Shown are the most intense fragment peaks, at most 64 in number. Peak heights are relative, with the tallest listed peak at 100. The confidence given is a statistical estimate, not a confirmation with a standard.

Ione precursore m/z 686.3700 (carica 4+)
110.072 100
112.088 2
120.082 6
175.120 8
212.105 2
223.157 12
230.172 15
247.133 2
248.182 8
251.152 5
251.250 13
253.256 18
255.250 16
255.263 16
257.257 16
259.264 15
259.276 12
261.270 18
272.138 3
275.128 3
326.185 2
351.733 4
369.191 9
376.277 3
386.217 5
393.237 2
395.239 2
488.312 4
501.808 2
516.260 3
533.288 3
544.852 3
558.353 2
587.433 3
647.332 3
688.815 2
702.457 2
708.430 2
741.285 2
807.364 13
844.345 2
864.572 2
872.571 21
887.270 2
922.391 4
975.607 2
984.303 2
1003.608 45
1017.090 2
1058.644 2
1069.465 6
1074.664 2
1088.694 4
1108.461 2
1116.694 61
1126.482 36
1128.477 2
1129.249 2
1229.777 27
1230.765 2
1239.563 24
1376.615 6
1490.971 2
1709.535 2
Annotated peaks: [(175.120, "y1 +R"), (386.217, "y3 +PN"), (533.288, "y4 +F"), (647.332, "y5 +N"), (807.364, "y6 +C[Carbamidomethyl]"), (922.391, "y7 +D"), (1069.465, "y8 +F"), (1126.482, "y9 +G"), (1239.563, "y10 +L"), (1376.615, "y11 +H"), (688.815, "y11^2+"), (587.433, "b1 +[TMT6plex]-K[TMT6plex]"), (702.457, "b2 +D"), (351.733, "b2^2+"), (872.571, "b4 +VA"), (1003.608, "b5 +M"), (1116.694, "b6 +L"), (1229.777, "b7 +L"), (272.138, "y2-NH3"), (369.191, "y3-NH3"), (516.260, "y4-NH3"), (1108.461, "y9-H2O"), (975.607, "a5"), (1088.694, "a6"), (212.105, "internal-PN"), (223.157, "internal-LH-CO"), (247.133, "internal-HH-CO"), (251.152, "internal-LH"), (275.128, "internal-HH"), (110.072, "imm H"), (112.088, "imm R-NH3"), (120.082, "imm F"), (230.172, "tag ion")]
First choice: [TMT6plex]-K[TMT6plex]DVAMLLHHLGFDC[Carbamidomethyl]NFPNR (99%)
PTMs: a TMT 6/10/11-plex tag on the N-terminus, a TMT 6/10/11-plex tag on K1 and carbamidomethylation on C14 | Molecular formula: C117[13C]8H194N32[15N]2O31S2 | Monoisotopic mass: 2741.4300 Da | Precursor mass error: +7.6 ppm | Cleavages seen: 16 of 18

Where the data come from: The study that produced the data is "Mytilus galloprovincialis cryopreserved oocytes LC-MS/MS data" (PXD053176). This sample is of Mytilus galloprovincialis origin. Sample details: material: oocytes; multiplexed conditions: seawater control, DMSO 1.5 M, ethylene glycol 1.5 M, each cryoprotectant with flash freezing or monitored slow freezing; fraction: 8. Enzyme: trypsin. The mass spectrometer was LTQ Orbitrap Elite.